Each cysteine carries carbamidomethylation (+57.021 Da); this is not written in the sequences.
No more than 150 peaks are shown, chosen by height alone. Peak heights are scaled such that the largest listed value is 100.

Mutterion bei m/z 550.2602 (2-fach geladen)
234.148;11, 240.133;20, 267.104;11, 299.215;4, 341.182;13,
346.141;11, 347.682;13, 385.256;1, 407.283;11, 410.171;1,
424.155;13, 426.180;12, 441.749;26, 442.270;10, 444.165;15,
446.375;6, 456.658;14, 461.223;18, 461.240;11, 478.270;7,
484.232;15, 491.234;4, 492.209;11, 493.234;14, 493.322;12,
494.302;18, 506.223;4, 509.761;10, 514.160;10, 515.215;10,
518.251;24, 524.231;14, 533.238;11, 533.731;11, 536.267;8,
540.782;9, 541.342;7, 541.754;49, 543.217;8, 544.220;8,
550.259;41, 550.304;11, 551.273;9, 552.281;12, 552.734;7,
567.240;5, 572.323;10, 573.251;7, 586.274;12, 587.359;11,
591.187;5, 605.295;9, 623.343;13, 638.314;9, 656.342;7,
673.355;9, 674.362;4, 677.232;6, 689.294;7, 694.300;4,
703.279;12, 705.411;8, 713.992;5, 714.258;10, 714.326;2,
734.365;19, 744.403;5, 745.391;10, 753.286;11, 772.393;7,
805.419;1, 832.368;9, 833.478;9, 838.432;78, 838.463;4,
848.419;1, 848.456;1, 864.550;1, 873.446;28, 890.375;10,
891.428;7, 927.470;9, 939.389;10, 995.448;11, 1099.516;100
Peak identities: {"234.148": "y2", "461.240": "y8-CH4SO 2+", "484.232": "y8-H2O 2+", "492.209": "SQEF internal", "493.234": "y8 2+", "494.302": "y4", "541.754": "precursor-NH3 2+", "550.259": "precursor 2+", "623.343": "y5", "689.294": "b6-CH4SO", "734.365": "y6-NH3", "753.286": "b6", "838.432": "y7", "1099.516": "precursor"}
Peptide: NM[+15.9949]SQEFISK (almost certain)
Chemical formula: C46H74N12O17S | Calculated monoisotopic mass: 1098.5016 Da | Error: +3.9 ppm | Bond coverage: 6 of 8 | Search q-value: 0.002 | Protein match: Serine/threonine-protein phosphatase T (PPT1, P53043) | Residues: 189-197 | Organism: Saccharomyces cerevisiae | Precursor neutral mass: 1098.506 Da

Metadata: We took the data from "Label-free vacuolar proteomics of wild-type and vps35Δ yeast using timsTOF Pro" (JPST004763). Sample origin: Saccharomyces cerevisiae. Experimental condition: strain: BY4741; material: isolated vacuoles; genotype: wild type; time: stationary phase. Digestion: trypsin. MS instrument: timsTOF Pro.